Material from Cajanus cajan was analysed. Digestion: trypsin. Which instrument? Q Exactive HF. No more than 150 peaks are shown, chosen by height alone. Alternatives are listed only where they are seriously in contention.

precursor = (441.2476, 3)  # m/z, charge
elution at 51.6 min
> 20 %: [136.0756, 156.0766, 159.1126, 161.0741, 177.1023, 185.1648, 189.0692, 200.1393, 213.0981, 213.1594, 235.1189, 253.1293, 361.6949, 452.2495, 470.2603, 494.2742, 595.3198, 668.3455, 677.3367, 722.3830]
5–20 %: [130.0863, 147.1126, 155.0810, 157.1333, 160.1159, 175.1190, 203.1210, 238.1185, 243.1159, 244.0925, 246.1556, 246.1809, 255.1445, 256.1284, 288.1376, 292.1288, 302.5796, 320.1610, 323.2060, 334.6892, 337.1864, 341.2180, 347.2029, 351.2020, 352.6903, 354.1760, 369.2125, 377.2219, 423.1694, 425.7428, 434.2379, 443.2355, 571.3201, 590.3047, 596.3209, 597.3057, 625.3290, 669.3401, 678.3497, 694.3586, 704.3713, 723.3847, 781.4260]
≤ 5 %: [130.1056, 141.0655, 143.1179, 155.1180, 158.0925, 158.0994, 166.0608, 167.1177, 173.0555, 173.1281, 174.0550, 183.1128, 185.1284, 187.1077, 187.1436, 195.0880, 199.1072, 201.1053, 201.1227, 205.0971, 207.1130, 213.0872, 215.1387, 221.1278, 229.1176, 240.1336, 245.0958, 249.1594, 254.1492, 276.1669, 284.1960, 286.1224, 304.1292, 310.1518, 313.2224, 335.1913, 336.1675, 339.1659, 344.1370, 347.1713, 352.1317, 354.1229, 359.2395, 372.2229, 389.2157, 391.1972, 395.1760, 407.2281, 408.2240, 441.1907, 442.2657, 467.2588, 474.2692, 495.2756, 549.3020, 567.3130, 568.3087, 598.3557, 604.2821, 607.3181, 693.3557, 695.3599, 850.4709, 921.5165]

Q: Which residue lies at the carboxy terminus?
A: Histidine, H.

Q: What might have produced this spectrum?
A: GMVLAKPGTITPH (near certain, 99%)

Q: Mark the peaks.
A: [(156.0766, "y1+"), (161.0741, "a2+"), (189.0692, "b2+"), (235.1189, "y2-H2O+"), (238.1185, "internal PGT-H2O"), (253.1293, "y2+"), (256.1284, "internal PGT"), (284.1960, "internal VLA"), (288.1376, "b3+"), (313.2224, "internal LAK"), (336.1675, "y3-H2O+"), (352.6903, "y7-H2O++"), (354.1760, "y3+"), (361.6949, "y7++"), (369.2125, "internal PGTI"), (425.7428, "y8++"), (467.2588, "y4+"), (470.2603, "internal PGTIT"), (567.3130, "internal PGTITP"), (568.3087, "y5+"), (607.3181, "y6-H2O+"), (625.3290, "y6+"), (704.3713, "y7-H2O+"), (722.3830, "y7+"), (723.3847, "y7+ isotope"), (850.4709, "y8+"), (921.5165, "y9+")]

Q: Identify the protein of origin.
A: Elongation factor Tu (KK1_008841, A0A151TRI0), residues 371 to 383.

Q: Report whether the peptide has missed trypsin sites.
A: Count: 0.

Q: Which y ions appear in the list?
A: y1, y2, y3, y4, y5, y6, y7, y8 and y9.